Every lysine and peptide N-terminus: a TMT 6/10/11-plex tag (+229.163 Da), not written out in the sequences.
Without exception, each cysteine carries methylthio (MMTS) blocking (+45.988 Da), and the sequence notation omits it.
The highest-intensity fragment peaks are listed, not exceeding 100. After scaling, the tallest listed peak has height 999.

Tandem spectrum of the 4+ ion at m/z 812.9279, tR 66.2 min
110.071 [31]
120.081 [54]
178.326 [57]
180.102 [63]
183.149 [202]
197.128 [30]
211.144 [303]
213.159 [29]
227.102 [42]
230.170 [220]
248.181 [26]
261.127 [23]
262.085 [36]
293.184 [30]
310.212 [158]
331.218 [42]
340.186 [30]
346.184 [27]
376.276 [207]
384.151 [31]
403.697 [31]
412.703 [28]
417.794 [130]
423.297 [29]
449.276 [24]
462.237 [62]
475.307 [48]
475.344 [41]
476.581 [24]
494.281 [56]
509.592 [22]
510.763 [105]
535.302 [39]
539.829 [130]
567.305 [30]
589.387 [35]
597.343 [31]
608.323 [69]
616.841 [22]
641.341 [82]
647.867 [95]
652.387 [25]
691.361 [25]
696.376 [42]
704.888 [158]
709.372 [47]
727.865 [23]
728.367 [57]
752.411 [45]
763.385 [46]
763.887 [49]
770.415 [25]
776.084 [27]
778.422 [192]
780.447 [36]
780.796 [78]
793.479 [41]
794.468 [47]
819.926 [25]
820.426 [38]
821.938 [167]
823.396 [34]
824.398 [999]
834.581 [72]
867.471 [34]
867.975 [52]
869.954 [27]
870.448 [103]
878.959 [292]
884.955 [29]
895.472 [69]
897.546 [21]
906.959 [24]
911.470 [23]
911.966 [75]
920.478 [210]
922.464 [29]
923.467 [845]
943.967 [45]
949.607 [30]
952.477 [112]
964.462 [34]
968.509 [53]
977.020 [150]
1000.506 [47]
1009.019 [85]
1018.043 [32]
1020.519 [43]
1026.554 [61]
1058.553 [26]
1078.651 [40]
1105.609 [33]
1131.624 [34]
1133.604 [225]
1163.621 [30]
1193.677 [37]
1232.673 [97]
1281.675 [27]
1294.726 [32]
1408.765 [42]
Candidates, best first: {"TYNTDVPLVLM[+15.9949]NSFNTDEDTKK": "confident"}
Modifications: oxidation on M11
Formula: C134[13C]12H233N30[15N]3O47S
Precursor mass error: -2.0 ppm
Intensity explained: 77%
Bond coverage: 20 of 21
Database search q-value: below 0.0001
Protein: UTP--glucose-1-phosphate uridylyltransferase (Ugp2, Q91ZJ5)
Residues: 152-173
Species: Mus musculus
Precursor neutral mass: 3247.682 Da
Labelled peaks: 120.081 = imm(F); 183.149 = internal PL-CO; 197.128 = internal VP; 211.144 = internal PL; 213.159 = internal LV; 230.170 = cleaved tag; 261.127 = internal LM[+15.9949]; 262.085 = internal M[+15.9949]N; 310.212 = internal VPL; 331.218 = b_1; 376.276 = y_1; 417.794 = y_3++; 423.297 = internal PLVL; 475.307 = y_4++; 494.281 = b_2; 539.829 = y_5++; 597.343 = y_6++; 608.323 = b_3; 647.867 = y_7++; 691.361 = b_4-H2O; 696.376 = y_8-NH3++; 704.888 = y_8++; 709.372 = b_4; 776.084 = y_16+++; 778.422 = y_9++; 821.938 = y_10++; 824.398 = b_5; 834.581 = y_3; 869.954 = y_11-H2O++; 870.448 = y_11-NH3++; 878.959 = y_11++; 895.472 = a_6; 920.478 = y_12-CH4SO++; 923.467 = b_6; 943.967 = y_12-NH3++; 949.607 = y_4; 952.477 = y_12++; 977.020 = y_13-CH4SO++; 1000.506 = y_13-NH3++; 1009.019 = y_13++; 1020.519 = b_7; 1026.554 = y_14-CH4SO++; 1058.553 = y_14++; 1078.651 = y_5; 1105.609 = a_8; 1131.624 = y_16-CH4SO++; 1133.604 = b_8; 1163.621 = y_16++; 1193.677 = y_6; 1232.673 = b_9; 1294.726 = y_7; 1408.765 = y_8

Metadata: The specimen is from Mus musculus. Sample details: strain: C57BL/6J; material: quadriceps muscle; extract: TiO2 phosphopeptide enrichment (acetyl-lysine flow-through); sex: female; mixed groups: young, aged, aged + Corylin, pooled reference. Digest: trypsin. The mass spectrometer was Orbitrap Fusion Lumos.